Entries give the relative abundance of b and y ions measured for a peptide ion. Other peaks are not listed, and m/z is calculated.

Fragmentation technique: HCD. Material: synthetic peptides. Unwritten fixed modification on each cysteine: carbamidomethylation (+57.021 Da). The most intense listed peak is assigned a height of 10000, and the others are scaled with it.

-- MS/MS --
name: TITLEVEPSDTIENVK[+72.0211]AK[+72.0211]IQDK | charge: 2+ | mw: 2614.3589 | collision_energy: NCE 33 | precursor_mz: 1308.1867
[147.11,637] y(1)
[215.14,8667] b(2)
[262.14,1462] y(2)
[316.19,6401] b(3)
[390.20,3787] y(3)
[429.27,1970] b(4)
[503.28,4023] y(4)
[558.31,3735] b(5)
[657.38,1383] b(6)
[703.40,4363] y(5)
[774.44,6558] y(6)
[786.42,1044] b(7)
[915.48,684] y(15)²⁺
[974.55,7090] y(7)
[1073.62,1591] y(8)
[1187.66,2900] y(9)
[1299.67,693] b(12)
[1316.71,3667] y(10)
[1429.79,884] y(11)
[1530.84,1693] y(12)
[1829.95,10000] y(15)
[1958.99,1398] y(16)

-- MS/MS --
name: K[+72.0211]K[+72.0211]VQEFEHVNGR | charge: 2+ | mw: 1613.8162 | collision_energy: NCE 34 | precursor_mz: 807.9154
[175.12,2722] y(1)
[232.14,941] y(2)
[346.18,2233] y(3)
[401.24,4968] b(2)
[445.25,1901] y(4)
[500.31,2314] b(3)
[582.31,3181] y(5)
[607.80,714] y(10)²⁺
[707.86,433] y(11)²⁺
[711.35,1973] y(6)
[858.42,3296] y(7)
[987.46,3689] y(8)
[1115.52,6211] y(9)
[1214.59,10000] y(10)
[1414.71,800] y(11)

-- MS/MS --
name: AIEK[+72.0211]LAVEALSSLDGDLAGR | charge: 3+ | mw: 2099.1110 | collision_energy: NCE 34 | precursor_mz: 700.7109
[175.12,3799] y(1)
[185.13,1440] b(2)
[232.14,995] y(2)
[303.18,940] y(3)
[314.17,749] b(3)
[416.26,3711] y(4)
[463.76,509] b(8)²⁺
[499.28,678] b(9)²⁺
[514.29,1687] b(4)
[531.29,814] y(5)
[588.31,6538] y(6)
[627.37,1338] b(5)
[698.41,2198] b(6)
[701.86,616] y(14)²⁺
[703.34,10000] y(7)
[797.48,1790] b(7)
[816.42,2854] y(8)
[903.45,4175] y(9)
[926.52,2225] b(8)
[990.49,5483] y(10)
[997.56,2020] b(9)
[1103.57,742] y(11)

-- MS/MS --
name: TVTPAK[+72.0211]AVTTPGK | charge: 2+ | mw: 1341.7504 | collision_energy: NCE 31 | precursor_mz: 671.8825
[147.11,3406] y(1)
[201.12,10000] b(2)
[204.13,770] y(2)
[301.19,4038] y(3)
[302.17,4734] b(3)
[437.26,215] y(8)²⁺
[470.26,1002] b(5)
[471.27,191] b(9)²⁺
[472.77,163] y(9)²⁺
[503.28,1740] y(5)
[521.30,6294] y(10)²⁺
[521.79,3083] b(10)²⁺
[570.32,78] b(11)²⁺
[571.82,3992] y(11)²⁺
[602.35,457] y(6)
[670.38,127] b(6)
[673.39,1884] y(7)
[840.48,57] b(8)
[873.50,1147] y(8)
[1041.59,4160] y(10)
[1042.58,1532] b(10)
[1142.64,1256] y(11)

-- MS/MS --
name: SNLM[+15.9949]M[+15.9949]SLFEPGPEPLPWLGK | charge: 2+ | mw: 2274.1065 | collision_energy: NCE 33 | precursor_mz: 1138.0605
[147.11,799] y(1)
[202.08,1533] b(2)
[204.13,1550] y(2)
[315.17,1840] b(3)
[317.22,2399] y(3)
[462.20,1595] b(4)
[503.30,773] y(4)
[600.35,10000] y(5)
[609.24,584] b(5)
[696.27,412] b(6)
[713.43,407] y(6)
[809.35,473] b(7)
[810.49,4023] y(7)
[956.42,272] b(8)
[1036.58,1096] y(9)
[1093.60,1104] y(10)
[1190.66,9897] y(11)
[1466.77,1382] y(13)
[1666.88,370] y(15)